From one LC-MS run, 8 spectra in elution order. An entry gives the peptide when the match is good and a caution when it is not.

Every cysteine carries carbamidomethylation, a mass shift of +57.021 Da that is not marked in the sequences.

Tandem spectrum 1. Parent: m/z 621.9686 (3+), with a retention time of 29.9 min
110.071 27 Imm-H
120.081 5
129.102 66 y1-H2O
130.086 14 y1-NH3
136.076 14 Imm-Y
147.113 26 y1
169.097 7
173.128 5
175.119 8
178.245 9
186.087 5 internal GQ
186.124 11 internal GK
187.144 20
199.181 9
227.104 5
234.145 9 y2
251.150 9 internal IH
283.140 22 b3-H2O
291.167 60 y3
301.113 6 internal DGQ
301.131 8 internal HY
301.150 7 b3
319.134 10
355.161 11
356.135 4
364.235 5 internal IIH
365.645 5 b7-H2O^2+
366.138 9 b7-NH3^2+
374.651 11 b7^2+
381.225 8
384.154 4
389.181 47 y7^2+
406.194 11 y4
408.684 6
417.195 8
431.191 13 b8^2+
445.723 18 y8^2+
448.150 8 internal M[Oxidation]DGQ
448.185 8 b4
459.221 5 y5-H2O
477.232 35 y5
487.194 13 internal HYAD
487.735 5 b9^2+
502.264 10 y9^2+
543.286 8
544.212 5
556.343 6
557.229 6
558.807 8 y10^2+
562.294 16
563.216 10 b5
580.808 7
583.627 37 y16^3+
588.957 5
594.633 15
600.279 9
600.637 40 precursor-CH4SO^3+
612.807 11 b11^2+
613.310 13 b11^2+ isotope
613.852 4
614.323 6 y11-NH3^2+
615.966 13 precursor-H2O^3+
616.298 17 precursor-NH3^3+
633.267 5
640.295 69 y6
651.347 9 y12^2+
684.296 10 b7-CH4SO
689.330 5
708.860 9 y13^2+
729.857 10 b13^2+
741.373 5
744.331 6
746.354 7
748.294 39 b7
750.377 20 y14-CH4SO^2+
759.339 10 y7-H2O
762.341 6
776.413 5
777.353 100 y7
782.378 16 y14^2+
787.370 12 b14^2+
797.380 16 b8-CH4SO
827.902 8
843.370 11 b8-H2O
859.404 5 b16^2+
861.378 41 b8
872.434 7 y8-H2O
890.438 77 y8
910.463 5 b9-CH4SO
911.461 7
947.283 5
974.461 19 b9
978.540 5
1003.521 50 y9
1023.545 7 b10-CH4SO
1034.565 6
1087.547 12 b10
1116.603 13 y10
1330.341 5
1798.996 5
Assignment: N[Deamidated]GKM[Oxidation]DGQIIIHYADGSK
Posterior probability: 0.98
Measured neutral mass: 1862.884 Da

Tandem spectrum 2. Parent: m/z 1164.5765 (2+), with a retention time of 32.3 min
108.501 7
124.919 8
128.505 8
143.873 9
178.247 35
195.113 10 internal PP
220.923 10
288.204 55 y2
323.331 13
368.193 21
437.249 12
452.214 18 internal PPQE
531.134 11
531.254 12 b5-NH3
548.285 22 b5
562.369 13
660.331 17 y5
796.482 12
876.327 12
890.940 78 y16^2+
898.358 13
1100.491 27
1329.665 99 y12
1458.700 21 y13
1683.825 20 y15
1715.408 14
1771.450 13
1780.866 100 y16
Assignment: KAGYQPPQEPTLSAAEQEDLR
Posterior probability: 0.90
Measured neutral mass: 2327.138 Da
Peptide ends: one end was not made by the enzyme

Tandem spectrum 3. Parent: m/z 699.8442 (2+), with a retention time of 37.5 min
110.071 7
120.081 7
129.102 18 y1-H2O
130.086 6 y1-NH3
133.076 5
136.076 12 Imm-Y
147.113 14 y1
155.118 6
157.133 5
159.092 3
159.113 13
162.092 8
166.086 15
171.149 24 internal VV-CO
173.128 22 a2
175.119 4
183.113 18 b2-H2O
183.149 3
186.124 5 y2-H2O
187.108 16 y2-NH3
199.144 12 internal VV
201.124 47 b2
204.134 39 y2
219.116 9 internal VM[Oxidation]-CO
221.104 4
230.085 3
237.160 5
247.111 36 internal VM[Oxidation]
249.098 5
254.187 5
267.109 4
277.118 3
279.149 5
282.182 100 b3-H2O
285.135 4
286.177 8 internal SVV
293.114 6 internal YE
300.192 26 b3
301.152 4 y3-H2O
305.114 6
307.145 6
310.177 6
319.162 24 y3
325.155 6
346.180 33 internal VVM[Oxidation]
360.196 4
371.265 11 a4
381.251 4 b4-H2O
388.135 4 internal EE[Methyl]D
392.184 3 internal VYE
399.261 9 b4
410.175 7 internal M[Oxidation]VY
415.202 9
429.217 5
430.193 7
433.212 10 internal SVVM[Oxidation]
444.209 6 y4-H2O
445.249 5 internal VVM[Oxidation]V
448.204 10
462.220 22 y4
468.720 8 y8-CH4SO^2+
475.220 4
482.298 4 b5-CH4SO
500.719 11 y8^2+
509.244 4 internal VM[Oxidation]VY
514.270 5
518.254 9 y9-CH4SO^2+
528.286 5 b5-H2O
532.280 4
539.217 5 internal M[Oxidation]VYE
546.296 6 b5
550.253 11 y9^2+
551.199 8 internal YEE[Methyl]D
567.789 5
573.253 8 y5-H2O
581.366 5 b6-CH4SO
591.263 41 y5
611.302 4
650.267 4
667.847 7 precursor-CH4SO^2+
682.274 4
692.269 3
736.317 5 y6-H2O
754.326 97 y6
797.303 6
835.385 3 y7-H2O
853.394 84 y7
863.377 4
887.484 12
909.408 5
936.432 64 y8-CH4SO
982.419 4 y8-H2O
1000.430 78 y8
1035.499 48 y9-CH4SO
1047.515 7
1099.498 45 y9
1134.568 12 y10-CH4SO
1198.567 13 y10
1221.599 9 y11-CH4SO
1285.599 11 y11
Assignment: LSVVM[Oxidation]VYEE[Methyl]DGK
Posterior probability: 0.65
Close rivals: LSVVM[Oxidation]VYE[Methyl]EDGK, 0.20
Too few site-determining ions to place the modification firmly.
Measured neutral mass: 1397.674 Da

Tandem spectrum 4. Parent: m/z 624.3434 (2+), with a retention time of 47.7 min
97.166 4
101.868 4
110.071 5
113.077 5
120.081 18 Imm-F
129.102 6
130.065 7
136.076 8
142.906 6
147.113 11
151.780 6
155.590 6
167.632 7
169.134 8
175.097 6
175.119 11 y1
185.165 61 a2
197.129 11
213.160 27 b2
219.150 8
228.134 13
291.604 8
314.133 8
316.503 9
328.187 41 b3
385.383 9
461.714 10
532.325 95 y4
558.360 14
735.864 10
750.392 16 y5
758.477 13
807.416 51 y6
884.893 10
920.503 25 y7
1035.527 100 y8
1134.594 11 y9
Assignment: LVDLGW[Dioxidation]PLFR
Posterior probability: 0.90
Measured neutral mass: 1246.672 Da

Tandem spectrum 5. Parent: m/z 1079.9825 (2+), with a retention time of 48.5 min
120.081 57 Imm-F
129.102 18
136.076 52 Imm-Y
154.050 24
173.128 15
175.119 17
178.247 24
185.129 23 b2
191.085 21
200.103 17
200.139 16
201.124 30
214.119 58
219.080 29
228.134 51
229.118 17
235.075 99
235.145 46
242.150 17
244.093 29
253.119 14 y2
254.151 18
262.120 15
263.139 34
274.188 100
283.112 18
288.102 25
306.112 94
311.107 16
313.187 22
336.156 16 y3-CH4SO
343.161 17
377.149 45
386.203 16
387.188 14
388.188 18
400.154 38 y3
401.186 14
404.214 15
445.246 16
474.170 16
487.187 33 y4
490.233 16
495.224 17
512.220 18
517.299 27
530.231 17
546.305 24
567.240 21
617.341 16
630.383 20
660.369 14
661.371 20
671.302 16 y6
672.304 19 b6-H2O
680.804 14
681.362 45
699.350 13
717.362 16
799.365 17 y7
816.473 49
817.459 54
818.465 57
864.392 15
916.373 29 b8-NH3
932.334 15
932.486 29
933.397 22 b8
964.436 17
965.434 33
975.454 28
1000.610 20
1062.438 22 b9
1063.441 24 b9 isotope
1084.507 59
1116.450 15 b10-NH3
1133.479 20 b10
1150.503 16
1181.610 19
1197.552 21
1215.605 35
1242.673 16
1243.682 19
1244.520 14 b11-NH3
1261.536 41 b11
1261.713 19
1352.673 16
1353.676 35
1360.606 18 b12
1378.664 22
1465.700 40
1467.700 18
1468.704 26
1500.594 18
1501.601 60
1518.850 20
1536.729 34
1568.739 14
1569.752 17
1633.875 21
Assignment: LAFNDENEEAQVQLASM[Oxidation]AY
Posterior probability: 0.99
Measured neutral mass: 2157.950 Da
Peptide ends: one end was not made by the enzyme

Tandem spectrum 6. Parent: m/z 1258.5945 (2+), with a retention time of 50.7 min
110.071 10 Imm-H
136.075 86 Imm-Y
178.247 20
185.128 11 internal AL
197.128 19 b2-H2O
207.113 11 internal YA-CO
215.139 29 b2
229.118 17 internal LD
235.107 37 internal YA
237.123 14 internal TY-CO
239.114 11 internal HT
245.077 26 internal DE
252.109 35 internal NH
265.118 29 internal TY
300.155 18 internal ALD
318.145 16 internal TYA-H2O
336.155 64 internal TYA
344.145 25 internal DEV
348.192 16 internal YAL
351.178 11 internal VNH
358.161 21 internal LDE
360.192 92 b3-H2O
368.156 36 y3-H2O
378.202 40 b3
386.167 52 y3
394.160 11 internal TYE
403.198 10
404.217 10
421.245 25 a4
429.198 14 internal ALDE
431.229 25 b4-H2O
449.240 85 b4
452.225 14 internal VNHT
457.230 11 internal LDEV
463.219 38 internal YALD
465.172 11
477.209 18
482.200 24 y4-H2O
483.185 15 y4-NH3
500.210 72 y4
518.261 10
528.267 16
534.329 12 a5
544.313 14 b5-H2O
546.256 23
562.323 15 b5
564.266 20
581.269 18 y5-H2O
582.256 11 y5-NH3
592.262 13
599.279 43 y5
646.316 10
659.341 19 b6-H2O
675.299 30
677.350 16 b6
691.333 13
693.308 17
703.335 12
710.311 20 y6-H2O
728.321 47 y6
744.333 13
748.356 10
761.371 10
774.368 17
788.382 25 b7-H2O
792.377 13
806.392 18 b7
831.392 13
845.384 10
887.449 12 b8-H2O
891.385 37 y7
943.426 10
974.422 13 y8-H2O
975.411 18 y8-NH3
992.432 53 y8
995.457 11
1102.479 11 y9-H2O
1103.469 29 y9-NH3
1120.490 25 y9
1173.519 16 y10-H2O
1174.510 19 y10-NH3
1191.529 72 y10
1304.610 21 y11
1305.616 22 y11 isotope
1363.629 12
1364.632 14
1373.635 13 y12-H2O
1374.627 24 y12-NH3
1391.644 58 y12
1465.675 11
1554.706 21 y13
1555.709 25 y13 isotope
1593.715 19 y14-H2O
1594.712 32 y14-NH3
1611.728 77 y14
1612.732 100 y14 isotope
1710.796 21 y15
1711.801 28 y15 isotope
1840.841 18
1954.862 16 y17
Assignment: LTYALDEVGYSIAQTYEVNHTE
Posterior probability: 0.99
Measured neutral mass: 2515.174 Da
Peptide ends: one end was not made by the enzyme

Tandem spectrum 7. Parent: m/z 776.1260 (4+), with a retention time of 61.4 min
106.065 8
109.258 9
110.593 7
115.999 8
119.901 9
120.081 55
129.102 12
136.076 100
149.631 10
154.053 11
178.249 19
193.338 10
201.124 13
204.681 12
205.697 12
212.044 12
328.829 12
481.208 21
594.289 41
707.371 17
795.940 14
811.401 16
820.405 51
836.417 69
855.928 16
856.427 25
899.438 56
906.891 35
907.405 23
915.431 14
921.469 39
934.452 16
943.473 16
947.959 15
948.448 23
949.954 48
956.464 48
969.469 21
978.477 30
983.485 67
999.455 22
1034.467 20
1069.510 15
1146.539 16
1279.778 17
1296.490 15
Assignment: none found
Measured neutral mass: 3100.475 Da

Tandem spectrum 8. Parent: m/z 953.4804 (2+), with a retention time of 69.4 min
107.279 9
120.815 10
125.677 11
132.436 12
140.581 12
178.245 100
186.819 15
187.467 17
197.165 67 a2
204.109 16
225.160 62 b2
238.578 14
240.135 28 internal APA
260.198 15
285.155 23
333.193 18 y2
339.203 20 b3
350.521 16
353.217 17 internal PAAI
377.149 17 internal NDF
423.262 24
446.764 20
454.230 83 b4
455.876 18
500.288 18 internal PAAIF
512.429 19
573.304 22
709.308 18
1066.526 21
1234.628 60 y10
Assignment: [Delta:H(2)C(2)]-VVNDFAPAAIFTWDWK
Posterior probability: 0.40
Measured neutral mass: 1904.946 Da

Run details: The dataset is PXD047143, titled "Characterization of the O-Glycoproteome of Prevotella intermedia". This sample is of Prevotella intermedia ATCC 25611 = DSM 20706 origin. The enzyme used for digestion was trypsin. Data were collected on Orbitrap Fusion Lumos.